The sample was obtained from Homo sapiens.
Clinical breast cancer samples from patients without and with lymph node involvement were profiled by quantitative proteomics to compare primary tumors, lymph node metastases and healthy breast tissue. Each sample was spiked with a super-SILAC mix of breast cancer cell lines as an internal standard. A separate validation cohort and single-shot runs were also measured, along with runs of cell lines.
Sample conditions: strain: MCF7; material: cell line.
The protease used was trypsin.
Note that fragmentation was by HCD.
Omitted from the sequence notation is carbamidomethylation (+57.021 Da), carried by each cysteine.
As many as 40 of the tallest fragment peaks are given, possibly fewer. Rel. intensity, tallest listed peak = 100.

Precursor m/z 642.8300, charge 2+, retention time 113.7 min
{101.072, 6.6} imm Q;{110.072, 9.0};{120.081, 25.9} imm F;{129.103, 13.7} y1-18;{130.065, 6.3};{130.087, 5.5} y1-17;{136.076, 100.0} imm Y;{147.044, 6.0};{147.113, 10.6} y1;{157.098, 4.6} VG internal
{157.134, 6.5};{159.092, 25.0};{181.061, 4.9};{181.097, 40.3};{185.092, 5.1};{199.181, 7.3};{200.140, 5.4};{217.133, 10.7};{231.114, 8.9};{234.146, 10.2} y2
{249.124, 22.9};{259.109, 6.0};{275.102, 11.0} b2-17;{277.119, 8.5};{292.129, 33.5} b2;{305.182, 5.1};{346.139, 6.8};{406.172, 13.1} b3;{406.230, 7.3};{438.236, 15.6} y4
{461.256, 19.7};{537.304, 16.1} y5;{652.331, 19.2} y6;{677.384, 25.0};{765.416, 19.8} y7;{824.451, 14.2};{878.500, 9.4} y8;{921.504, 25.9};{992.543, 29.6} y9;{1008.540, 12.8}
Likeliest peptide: YQNLIDVGFSK selected as M+1
Confidence: strong, 90%
Could also be: none
Mods: none
Elemental formula: C59H90N14O18
Calculated monoisotopic mass: 1282.6558 Da
From protein: Cell division cycle protein 23 homolog (CDC23, Q9UJX2)
Organism: Homo sapiens
Observed mass: 1283.645 Da (M+1 peak)